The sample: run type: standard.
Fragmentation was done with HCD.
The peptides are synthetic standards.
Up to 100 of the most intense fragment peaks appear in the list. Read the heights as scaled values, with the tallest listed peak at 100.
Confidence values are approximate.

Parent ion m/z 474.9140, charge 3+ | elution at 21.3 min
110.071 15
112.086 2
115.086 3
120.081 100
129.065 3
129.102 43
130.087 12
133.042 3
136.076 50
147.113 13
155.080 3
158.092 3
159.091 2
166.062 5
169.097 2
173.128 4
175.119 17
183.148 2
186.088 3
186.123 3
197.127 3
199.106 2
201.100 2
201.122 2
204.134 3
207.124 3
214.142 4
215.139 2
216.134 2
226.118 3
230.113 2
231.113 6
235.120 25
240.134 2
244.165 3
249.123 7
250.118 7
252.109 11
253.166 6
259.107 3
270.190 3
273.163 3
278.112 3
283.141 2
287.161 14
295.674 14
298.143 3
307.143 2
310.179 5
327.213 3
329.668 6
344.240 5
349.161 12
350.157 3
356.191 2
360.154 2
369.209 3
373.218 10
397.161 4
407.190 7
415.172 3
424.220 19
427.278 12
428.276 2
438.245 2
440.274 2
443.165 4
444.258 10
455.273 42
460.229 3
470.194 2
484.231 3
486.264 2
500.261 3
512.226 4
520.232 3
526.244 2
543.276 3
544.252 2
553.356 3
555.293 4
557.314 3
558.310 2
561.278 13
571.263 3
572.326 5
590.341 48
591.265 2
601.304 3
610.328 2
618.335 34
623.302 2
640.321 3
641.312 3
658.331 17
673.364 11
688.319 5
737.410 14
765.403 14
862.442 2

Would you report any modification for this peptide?
Negative.

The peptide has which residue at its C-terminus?
K (lysine).

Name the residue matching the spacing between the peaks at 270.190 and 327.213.
Here the gap is 57.023, a match for glycine (G) with its residue mass of 57.021.

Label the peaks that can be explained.
147.113,y1+ +K
310.179,y2+ +Y
424.220,y3+ +N
561.278,y4+ +H
658.331,y5+ +P
329.668,y5++
270.190,b2+ +LR
327.213,b3+ +G
455.273,b4+ +Q
618.335,b5+ +Y
765.403,b6+ +F
500.261,b8++ +PH
129.102,y1-H2O+
130.087,y1-NH3+
407.190,y3-NH3+
544.252,y4-NH3+
253.166,b2-NH3+
438.245,b4-NH3+
601.304,b5-NH3+
427.278,a4+
590.341,a5+
737.410,a6+
158.092,GQ-CO internal
186.088,GQ internal
207.124,PH-CO internal
235.120,PH internal
250.118,NY-CO internal
252.109,HN internal
278.112,NY internal
349.161,PHN internal
415.172,HNY internal
512.226,PHNY internal
110.071,imm H
112.086,imm R-NH3
120.081,imm F
136.076,imm Y

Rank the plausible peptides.
LRGQYFPHNYK
Certainty: very strong, 99%

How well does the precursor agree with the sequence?
Calculated m/z 474.9141 implies an error of -0.2 ppm.